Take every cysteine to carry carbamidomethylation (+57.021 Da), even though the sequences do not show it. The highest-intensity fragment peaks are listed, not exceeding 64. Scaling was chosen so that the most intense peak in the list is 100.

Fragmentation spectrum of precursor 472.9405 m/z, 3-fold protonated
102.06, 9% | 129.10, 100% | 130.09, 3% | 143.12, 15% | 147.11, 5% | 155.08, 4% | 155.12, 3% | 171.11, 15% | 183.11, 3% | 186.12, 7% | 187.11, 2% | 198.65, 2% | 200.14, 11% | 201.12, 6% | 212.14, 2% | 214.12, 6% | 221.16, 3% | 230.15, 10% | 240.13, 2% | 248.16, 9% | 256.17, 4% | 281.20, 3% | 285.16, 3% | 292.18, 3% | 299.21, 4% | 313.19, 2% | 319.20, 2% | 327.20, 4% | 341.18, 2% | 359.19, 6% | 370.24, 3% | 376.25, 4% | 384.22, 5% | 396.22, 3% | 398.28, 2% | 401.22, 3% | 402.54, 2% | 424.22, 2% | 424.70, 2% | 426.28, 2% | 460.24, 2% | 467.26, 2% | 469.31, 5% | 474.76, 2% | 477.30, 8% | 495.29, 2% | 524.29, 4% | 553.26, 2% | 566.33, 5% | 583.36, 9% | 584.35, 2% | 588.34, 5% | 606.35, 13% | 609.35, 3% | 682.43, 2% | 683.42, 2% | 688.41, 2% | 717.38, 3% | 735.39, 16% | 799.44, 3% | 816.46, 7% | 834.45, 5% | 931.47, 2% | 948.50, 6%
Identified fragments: {"y1-H2O": 129.10, "y6": 735.39, "int(VA)": 171.11, "int(VA-CO)": 143.12, "y5": 606.35, "b2": 200.14, "y2-H2O": 230.15, "immonium E": 102.06, "b6": 583.36, "y2": 248.16, "y4": 477.30, "int(VN-CO)": 186.12, "y7-H2O": 816.46, "y8": 948.50, "y6-H2O^2+": 359.19, "int(VN)": 214.12, "y1": 147.11, "y5-H2O": 588.34, "b5": 469.31, "y7": 834.45, "int(VAVN)": 384.22, "b6-NH3": 566.33, "b3": 299.21, "y3": 376.25, "y9^2+": 524.29, "y11^2+": 609.35, "int(AVN)": 285.16, "b4": 370.24, "b2-NH3": 183.11, "y1-NH3": 130.09, "b6^2+": 292.18, "b3-H2O": 281.20, "y6-H2O": 717.38, "y8-NH3": 931.47, "int(KVAV)": 398.28, "int(VNV)": 313.19, "b7": 682.43, "y8^2+": 474.76, "parent-NH3^3+": 467.26, "int(ETKT)": 460.24}
Candidate peptides:
  AKVAVNVEETKTK - 0.99
Formula: C61H109N17O21 | Calculated mass: 1415.7984 Da | Error: +0.9 ppm | Bonds covered: 11 of 12 | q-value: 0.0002 | Measured neutral mass: 1415.800 Da

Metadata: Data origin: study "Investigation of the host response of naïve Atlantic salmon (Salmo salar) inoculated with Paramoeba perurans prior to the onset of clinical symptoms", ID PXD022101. The sample was taken from Salmo salar. Recorded for this sample: material: blood serum. Digest: trypsin. Acquisition details: instrument Q Exactive, fragmentation HCD.